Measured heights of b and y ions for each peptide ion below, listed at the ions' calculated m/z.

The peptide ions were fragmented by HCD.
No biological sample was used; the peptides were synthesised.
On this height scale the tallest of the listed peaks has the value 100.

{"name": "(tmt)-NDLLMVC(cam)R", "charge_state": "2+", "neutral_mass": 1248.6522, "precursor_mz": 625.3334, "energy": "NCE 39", "masses": [175.1190, 335.1496, 344.2131, 434.2180, 459.2401, 565.2585, 572.3242, 678.3426, 685.4082, 791.4266, 816.4487, 906.4536, 915.5171], "heights": [66, 14, 19, 9, 96, 15, 80, 15, 100, 63, 61, 12, 11], "assignment": ["y1", "y2", "b1", "y3", "b2", "y4", "b3", "y5", "b4", "y6", "b5", "y7", "b6"]}

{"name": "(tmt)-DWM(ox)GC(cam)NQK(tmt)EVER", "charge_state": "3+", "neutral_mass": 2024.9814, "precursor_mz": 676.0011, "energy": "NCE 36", "masses": [175.1190, 304.1616, 345.1971, 403.2299, 445.2689, 509.2982, 531.2765, 532.2725, 566.3196, 646.3350, 674.8456, 678.3119, 735.3333, 747.8654, 748.3633, 812.3866, 841.4030, 861.9208, 889.5305, 926.4421, 1009.4069, 1017.5891, 1131.6320, 1137.4655, 1348.6841], "heights": [100, 8, 68, 24, 5, 7, 20, 12, 8, 5, 22, 7, 7, 5, 5, 15, 11, 5, 4, 19, 3, 1, 4, 1, 4], "assignment": ["y1", "y2", "b1", "y3", "y5^2", "y6^2", "b2", "y4", "y7^2", "y8^2", "y9^2", "b3", "b4", "b8^2", "y10^2", "b9^2", "y11^2", "b10^2", "y5", "b11^2", "b6", "y6", "y7", "b7", "y9"]}

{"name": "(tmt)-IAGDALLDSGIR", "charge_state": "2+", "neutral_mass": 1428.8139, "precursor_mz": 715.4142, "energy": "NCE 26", "masses": [175.1190, 343.2543, 345.2245, 414.2914, 432.2565, 471.3128, 547.2834, 586.3398, 657.3769, 770.4610, 844.4887, 883.5450, 959.5156, 998.5720, 1016.5371, 1087.5742, 1142.6255, 1255.7096], "heights": [11, 23, 1, 11, 100, 2, 3, 33, 5, 8, 26, 4, 1, 53, 7, 16, 4, 4], "assignment": ["y1", "b1", "y3", "b2", "y4", "b3", "y5", "b4", "b5", "b6", "y8", "b7", "y9", "b8", "y10", "y11", "b10", "b11"]}

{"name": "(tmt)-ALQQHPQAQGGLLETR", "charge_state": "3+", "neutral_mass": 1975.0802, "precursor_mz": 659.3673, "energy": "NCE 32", "masses": [175.1190, 276.1666, 301.2073, 404.2374, 405.2092, 414.2914, 452.7637, 516.7930, 518.2933, 536.7909, 542.3500, 552.3116, 585.3173, 616.3409, 631.3774, 644.8516, 653.8467, 670.4086, 673.3624, 688.3988, 729.9044, 745.4203, 786.4464, 807.4675, 838.4474, 850.9677, 873.4789, 901.4915, 944.5160, 1032.5787, 1072.5746, 1169.6273, 1306.6863], "heights": [8, 42, 5, 32, 5, 8, 6, 33, 6, 2, 25, 18, 100, 16, 2, 10, 7, 81, 13, 8, 19, 32, 8, 86, 2, 19, 27, 2, 61, 1, 16, 62, 2], "assignment": ["y1", "y2", "b1", "b5^2", "y3", "b2", "b6^2", "b7^2", "y4", "y10^2", "b3", "b8^2", "y11^2", "b9^2", "y5", "b10^2", "y12^2", "b4", "b11^2", "y6", "b12^2", "y7", "b13^2", "b5", "y15^2", "b14^2", "y8", "b15^2", "y9", "b7", "y10", "y11", "y12"]}

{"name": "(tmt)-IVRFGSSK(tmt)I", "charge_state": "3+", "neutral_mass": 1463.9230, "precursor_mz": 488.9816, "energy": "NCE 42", "masses": [132.1019, 299.7155, 343.2543, 401.7605, 442.3227, 512.3110, 561.8453, 576.3918, 663.4238, 720.4453, 867.5137, 889.5457, 976.5778, 1122.6832], "heights": [10, 38, 100, 5, 58, 4, 32, 52, 32, 48, 30, 2, 14, 3], "assignment": ["y1", "b3^2", "b1", "b5^2", "b2", "y7^2", "y8^2", "y3", "y4", "y5", "y6", "b6", "b7", "y8"]}

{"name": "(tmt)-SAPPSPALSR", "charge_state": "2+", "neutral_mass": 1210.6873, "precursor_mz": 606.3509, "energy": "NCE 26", "masses": [175.1190, 317.2022, 388.2393, 412.7349, 485.2921, 543.3250, 669.3769, 727.4097, 824.4625, 837.4668, 895.4996, 950.5508, 1037.5829], "heights": [22, 30, 98, 9, 5, 5, 19, 11, 100, 16, 29, 12, 14], "assignment": ["y1", "b1", "b2", "y8^2", "b3", "y5", "b5", "y7", "y8", "b7", "y9", "b8", "b9"]}

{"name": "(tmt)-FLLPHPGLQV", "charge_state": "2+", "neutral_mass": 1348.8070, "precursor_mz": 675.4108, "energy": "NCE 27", "masses": [246.1448, 359.2289, 377.2386, 419.2628, 467.7892, 490.3227, 496.3000, 513.3031, 552.8420, 603.4067, 616.8713, 700.4595, 747.4148, 837.5184], "heights": [6, 2, 4, 10, 2, 6, 16, 100, 41, 24, 51, 3, 4, 48], "assignment": ["y2", "y3", "b1", "b5^2", "b6^2", "b2", "b7^2", "y5", "b8^2", "b3", "b9^2", "b4", "y7", "b5"]}

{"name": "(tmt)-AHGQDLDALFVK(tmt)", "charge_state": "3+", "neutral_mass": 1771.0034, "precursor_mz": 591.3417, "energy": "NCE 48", "masses": [219.6367, 248.1475, 301.2073, 312.1768, 369.6902, 376.2757, 426.2323, 438.2662, 475.3441, 483.7458, 495.2877, 622.4125, 623.3463, 735.4966, 738.3732, 806.5338, 966.4843], "heights": [24, 8, 26, 29, 100, 48, 4, 32, 33, 27, 22, 20, 4, 3, 14, 2, 5], "assignment": ["b2^2", "b3^2", "b1", "b4^2", "b5^2", "y1", "b6^2", "b2", "y2", "b7^2", "b3", "y3", "b4", "y4", "b5", "y5", "b7"]}

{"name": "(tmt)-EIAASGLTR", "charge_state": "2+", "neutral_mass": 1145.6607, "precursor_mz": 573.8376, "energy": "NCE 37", "masses": [175.1190, 276.1666, 359.2128, 389.2507, 446.2722, 472.2969, 533.3042, 543.3340, 604.3413, 614.3711, 675.3784, 701.4031, 758.4246, 788.4625, 871.5087], "heights": [60, 6, 65, 1, 7, 35, 9, 51, 16, 42, 42, 29, 100, 62, 34], "assignment": ["y1", "y2", "b1", "y3", "y4", "b2", "y5", "b3", "y6", "b4", "y7", "b5", "b6", "y8", "b7"]}

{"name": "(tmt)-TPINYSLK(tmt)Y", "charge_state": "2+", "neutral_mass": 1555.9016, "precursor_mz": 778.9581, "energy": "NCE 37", "masses": [331.2179, 539.3391, 541.3547, 613.8528, 652.4232, 655.3976, 688.4211, 739.4551, 818.4610, 902.5185, 905.4930, 1016.5614, 1018.5771, 1129.6455, 1226.6982], "heights": [99, 48, 17, 3, 33, 27, 12, 54, 21, 36, 22, 50, 13, 12, 100], "assignment": ["b1", "y2", "b3", "y8^2", "y3", "b4", "b8^2", "y4", "b5", "y5", "b6", "y6", "b7", "y7", "y8"]}

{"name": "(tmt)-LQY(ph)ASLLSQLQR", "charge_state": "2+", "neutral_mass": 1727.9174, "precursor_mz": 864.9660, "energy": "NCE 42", "masses": [175.1190, 303.1775, 343.2543, 416.2616, 471.3128, 544.3202, 631.3522, 714.3425, 744.4363, 785.3796, 857.5203, 872.4117, 944.5524, 985.4957, 1015.5895, 1098.5798, 1258.6191], "heights": [97, 20, 100, 20, 77, 12, 31, 26, 23, 27, 14, 48, 18, 32, 17, 15, 7], "assignment": ["y1", "y2", "b1", "y3", "b2", "y4", "y5", "b3", "y6", "b4", "y7", "b5", "y8", "b6", "y9", "b7", "y10"]}

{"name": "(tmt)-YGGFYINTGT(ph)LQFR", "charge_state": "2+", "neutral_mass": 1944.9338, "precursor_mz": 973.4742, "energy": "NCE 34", "masses": [175.1190, 322.1874, 393.2336, 450.2550, 507.2765, 563.3300, 654.3448, 817.4082, 930.4922, 1044.5352, 1145.5829, 1202.6044], "heights": [83, 38, 95, 66, 42, 93, 86, 100, 89, 51, 21, 14], "assignment": ["y1", "y2", "b1", "b2", "b3", "y4", "b4", "b5", "b6", "b7", "b8", "b9"]}